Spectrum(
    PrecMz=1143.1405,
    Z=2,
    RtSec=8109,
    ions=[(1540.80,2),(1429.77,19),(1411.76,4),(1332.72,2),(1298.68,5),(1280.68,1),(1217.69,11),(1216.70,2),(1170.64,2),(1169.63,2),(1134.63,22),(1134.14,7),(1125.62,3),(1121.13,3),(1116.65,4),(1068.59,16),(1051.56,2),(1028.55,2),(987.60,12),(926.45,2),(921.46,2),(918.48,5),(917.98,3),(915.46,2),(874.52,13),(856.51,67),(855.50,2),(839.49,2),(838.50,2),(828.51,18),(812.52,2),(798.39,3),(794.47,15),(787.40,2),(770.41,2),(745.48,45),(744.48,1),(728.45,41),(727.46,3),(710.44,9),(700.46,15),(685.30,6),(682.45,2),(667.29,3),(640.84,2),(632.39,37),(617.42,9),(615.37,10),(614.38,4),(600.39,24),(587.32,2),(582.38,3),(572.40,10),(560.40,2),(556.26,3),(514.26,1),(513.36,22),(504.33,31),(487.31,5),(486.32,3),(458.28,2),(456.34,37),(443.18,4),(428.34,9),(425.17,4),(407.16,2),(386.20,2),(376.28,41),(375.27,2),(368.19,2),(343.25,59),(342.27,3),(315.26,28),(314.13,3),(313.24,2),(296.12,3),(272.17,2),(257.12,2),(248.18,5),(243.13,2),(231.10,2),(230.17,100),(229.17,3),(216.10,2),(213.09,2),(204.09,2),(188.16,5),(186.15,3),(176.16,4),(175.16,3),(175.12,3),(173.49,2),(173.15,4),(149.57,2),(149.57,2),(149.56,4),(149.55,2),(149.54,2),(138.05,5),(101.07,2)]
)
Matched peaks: y1 +K[TMT6plex] at 376.28; y2 +Q at 504.33; y3 +Q at 632.39; y4 +I at 745.48; y5 +E at 874.52; y6 +L at 987.60; y7 +E at 1116.65; y8 +T at 1217.69; y9 +D at 1332.72; y10 +P at 1429.77; b1 +[TMT6plex]-L at 343.25; b2 +L at 456.34; b3 +G at 513.36; b4 +S at 600.39; b5 +Q at 728.45; b6 +Q at 856.51; b8 +PD at 1068.59; b9 +T at 1169.63; b10 +E at 1298.68; b11 +L at 1411.76; b12 +E at 1540.80; y2-18 at 486.32; y2-17 at 487.31; y3-18 at 614.38; y3-17 at 615.37; y11-18^2+ at 770.41; b4-18 at 582.38; b5-18 at 710.44; b6-18 at 838.50; b6-17 at 839.49; b8-17 at 1051.56; b10-18 at 1280.68; a1 at 315.26; a2 at 428.34; a4 at 572.40; a5 at 700.46; a6 at 828.51; prec-18^2+ at 1134.14; prec-17^2+ at 1134.63; internal PD at 213.09; internal SQ at 216.10; internal TE at 231.10; internal EL at 243.13; internal QQ at 257.12; internal PDT-18 at 296.12; internal PDT at 314.13; internal LGSQ at 386.20; internal PDTE at 443.18; internal PDTEL at 556.26; internal PDTELE at 685.30; imm. Q at 101.07; cleaved tag at 230.17; b9 isotope at 1170.64
Match: [TMT6plex]-LLGSQQPDTELEIQQK[TMT6plex] (0.99)
PTMs: a TMT 6/10/11-plex tag on the N-terminus and a TMT 6/10/11-plex tag on K16
Theoretical neutral mass: 2284.2680 Da
Bond coverage: 15 of 15
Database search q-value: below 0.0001
Source protein: Isoleucine--tRNA ligase, mitochondrial (IARS2, A0A0B8RZH4)
Protein positions: 3-18
Protein's organism: Sus scrofa
Order taken from the database: none

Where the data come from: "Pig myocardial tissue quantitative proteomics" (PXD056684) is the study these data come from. organism=Sus scrofa domesticus. Myocardial proteins were digested with trypsin on 30K filters and labelled with TMT10plex. Peptides were separated on a 50 cm C18 nano-column with a 300 min gradient and analysed on an Orbitrap Fusion by DDA with HCD fragmentation. Experimental condition: strain: Large White; material: myocardial tissue. Proteins were subjected to digestion with trypsin. MS2 spectra: HCD, acquired on Orbitrap Fusion.